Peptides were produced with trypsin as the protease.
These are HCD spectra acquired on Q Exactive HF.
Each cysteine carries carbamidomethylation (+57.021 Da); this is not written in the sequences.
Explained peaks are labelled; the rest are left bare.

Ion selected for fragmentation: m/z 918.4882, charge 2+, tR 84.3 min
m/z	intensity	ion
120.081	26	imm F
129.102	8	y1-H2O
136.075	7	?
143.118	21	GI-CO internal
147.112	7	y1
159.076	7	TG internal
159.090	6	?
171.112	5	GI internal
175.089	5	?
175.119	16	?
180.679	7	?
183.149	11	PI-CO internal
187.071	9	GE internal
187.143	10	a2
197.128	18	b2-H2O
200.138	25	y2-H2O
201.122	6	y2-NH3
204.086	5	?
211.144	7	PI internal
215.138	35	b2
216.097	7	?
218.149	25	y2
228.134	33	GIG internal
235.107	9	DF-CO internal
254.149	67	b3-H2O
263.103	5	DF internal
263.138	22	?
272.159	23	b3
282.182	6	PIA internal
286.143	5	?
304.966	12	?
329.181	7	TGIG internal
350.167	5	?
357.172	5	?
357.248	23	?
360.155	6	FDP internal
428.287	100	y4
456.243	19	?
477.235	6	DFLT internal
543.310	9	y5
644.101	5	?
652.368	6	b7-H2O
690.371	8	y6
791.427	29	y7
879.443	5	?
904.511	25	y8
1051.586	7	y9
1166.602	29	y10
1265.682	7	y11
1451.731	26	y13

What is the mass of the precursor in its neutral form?
Result 1834.962 Da; calc: (m/z − 1.00728) × 2.

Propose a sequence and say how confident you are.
{"LTGIGEVDFLTFDPIAK": "almost certain, 99%"}